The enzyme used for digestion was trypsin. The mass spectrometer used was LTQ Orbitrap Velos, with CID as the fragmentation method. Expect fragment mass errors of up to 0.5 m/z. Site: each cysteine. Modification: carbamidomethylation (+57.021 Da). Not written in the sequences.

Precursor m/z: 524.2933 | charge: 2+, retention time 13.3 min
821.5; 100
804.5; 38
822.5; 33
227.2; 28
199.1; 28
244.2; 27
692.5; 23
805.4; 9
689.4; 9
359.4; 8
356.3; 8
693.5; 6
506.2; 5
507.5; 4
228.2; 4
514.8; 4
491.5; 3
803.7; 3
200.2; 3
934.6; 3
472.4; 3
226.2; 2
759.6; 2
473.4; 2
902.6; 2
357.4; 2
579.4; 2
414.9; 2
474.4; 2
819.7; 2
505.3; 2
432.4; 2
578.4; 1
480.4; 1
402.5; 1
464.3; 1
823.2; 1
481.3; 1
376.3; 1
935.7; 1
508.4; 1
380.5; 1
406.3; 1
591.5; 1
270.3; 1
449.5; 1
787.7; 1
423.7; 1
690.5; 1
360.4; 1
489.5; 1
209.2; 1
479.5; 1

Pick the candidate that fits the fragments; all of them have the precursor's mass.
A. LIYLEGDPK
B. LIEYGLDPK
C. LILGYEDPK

Best fit: B

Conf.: very strong
Fragment ions: 244.2 [y2]; 359.4 [y3]; 472.4 [y4]; 692.5 [y6]; 821.5 [y7]; 934.6 [y8]; 356.3 [b3]; 689.4 [b6]; 804.5 [b7]; 226.2 [y2-H2O]; 199.1 [a2]; 491.5 [a4]; 227.2 [b2 or y2-NH3]; 357.4 [b3 M+1]; 360.4 [y3 M+1]; 690.5 [b6 M+1]; 693.5 [y6 M+1]; 805.4 [b7 M+1]; 822.5 [y7 M+1]; 935.7 [y8 M+1]